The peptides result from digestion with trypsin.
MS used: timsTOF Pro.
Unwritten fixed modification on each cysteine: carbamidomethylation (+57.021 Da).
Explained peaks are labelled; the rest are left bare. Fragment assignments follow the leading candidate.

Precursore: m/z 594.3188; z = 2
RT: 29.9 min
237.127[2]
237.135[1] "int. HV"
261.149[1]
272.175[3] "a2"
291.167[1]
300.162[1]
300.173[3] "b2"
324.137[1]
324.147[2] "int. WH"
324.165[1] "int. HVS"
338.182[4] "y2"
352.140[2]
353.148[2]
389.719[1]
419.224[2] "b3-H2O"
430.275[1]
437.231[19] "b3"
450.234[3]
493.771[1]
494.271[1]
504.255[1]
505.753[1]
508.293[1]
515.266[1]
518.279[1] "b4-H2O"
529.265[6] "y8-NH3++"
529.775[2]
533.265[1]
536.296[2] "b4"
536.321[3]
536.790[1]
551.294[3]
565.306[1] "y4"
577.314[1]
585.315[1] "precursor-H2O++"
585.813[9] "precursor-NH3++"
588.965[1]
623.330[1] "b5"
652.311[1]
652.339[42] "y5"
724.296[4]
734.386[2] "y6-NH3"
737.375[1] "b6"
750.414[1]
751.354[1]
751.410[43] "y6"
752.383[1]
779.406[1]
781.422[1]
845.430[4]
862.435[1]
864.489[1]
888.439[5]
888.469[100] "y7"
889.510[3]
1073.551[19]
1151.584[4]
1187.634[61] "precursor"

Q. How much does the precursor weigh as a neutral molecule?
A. 1186.623 Da, i.e. (m/z − 1.00728) × 2.

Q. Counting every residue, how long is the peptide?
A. A total of 9 residues.

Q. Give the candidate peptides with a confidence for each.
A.
1. LWHVSNIYR, probability 99%

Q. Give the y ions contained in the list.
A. y2, y4, y5, y6 and y7.

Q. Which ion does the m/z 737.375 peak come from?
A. You are looking at b6 at m/z 737.375, which corresponds to the first 6 residues (LWHVSN), charge 1+.

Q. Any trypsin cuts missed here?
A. None.

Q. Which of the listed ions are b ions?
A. b2, b3, b4, b5 and b6.